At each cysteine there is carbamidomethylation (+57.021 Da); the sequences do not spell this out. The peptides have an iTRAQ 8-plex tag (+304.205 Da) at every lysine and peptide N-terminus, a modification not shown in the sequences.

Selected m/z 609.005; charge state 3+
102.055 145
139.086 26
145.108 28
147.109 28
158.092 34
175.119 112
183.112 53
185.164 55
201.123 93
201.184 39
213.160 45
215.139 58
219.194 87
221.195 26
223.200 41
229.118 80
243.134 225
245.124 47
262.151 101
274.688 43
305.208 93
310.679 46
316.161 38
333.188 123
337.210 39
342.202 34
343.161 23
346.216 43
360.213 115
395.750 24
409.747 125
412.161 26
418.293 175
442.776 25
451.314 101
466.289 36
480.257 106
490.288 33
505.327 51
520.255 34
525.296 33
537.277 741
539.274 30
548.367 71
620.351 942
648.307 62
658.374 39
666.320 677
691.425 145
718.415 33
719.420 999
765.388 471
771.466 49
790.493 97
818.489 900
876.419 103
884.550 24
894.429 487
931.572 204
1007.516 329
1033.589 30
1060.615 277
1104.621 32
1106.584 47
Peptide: LSDVVLEVEGFASR
Confidence: 0.99
PTMs: only the fixed ones; Calculated mass: 1823.9936 Da; Share of listed intensity explained: 85%; Bonds covered: 13 of 13; Protein match: Elongator complex protein 4 (PTTT1_LOCUS39943, A0A8J9SDM1); Protein positions: 100-113; Organism: Phaeodactylum tricornutum; Order not shown by the fragments: none
Peak labels: 175.119 -> y1, 262.151 -> y2, 333.188 -> y3, 480.257 -> y4, 537.277 -> y5, 666.320 -> y6, 765.388 -> y7, 894.429 -> y8, 1007.516 -> y9, 1106.584 -> y10, 418.293 -> b1, 505.327 -> b2, 620.351 -> b3, 719.420 -> b4, 818.489 -> b5, 931.572 -> b6, 1060.615 -> b7, 158.092 -> y1-NH3, 245.124 -> y2-NH3, 316.161 -> y3-NH3, 520.255 -> y5-NH3, 648.307 -> y6-H2O, 876.419 -> y8-H2O, 691.425 -> a4, 790.493 -> a5, 185.164 -> int. VL-CO, 201.123 -> int. EV-CO, 213.160 -> int. VL, 215.139 -> int. LE-CO, 229.118 -> int. EV, 243.134 -> int. LE, 342.202 -> int. VLE, 102.055 -> imm(E)

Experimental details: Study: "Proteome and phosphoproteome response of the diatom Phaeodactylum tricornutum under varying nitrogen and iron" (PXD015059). Origin (species): Phaeodactylum tricornutum. The peptides result from digestion with trypsin. Measurements were performed with LTQ Orbitrap Velos as the instrument.